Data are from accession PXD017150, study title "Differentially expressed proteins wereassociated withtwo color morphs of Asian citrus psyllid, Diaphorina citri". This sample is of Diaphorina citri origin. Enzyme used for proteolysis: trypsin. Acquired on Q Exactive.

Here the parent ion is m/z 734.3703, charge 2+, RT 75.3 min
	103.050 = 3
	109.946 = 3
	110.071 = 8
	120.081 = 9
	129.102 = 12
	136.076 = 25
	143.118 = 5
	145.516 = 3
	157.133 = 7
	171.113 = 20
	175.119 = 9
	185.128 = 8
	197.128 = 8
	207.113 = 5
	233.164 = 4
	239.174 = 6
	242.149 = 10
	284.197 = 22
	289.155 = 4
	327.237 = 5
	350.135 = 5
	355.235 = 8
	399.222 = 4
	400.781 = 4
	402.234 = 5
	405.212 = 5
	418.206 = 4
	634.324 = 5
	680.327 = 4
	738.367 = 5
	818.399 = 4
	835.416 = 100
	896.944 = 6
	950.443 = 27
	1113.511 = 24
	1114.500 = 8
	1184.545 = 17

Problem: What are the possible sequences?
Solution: LGLAYDPLSTIC(+45.99)R (secure)

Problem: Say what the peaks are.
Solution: 175.119 = y1 | 738.367 = y6 | 835.416 = y7 | 950.443 = y8 | 1113.511 = y9 | 1184.545 = y10 | 171.113 = b2 | 284.197 = b3 | 355.235 = b4 | 143.118 = a2 | 327.237 = a4 | 157.133 = internal-LA-CO | 185.128 = internal-LA | 242.149 = internal-GLA | 350.135 = internal-AYD | 399.222 = internal-PLST | 405.212 = internal-GLAY | 136.076 = Y immonium

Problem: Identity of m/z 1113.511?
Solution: m/z 1113.511: y9, the last 9 residues (YDPLSTICR), charge 1+.

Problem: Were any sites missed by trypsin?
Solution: Zero.

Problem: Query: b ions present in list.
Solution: b2, b3 and b4.